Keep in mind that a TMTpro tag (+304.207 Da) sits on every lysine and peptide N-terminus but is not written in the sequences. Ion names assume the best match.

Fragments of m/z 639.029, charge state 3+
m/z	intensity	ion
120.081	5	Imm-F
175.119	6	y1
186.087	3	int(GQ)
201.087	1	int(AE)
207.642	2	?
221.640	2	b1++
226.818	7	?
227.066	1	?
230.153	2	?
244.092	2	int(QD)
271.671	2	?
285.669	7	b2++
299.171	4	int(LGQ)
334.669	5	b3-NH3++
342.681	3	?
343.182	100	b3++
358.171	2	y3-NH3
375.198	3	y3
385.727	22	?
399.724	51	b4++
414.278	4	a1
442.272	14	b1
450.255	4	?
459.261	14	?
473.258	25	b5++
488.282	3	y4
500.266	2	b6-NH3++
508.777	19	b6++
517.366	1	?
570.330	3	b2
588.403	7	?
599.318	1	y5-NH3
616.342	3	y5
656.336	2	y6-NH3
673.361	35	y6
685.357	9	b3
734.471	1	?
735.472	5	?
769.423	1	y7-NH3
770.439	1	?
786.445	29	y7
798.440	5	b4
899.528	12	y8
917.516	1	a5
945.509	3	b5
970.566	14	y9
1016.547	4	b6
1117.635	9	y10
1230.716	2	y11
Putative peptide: HQDLFAILGQLAER
Reliability: 99%
Other candidates: none in contention
Molecular formula: C80[13C]7H140N22[15N]2O24 | Explained intensity: 84%

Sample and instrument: Protease: trypsin. Instrument of acquisition: Orbitrap Fusion Lumos.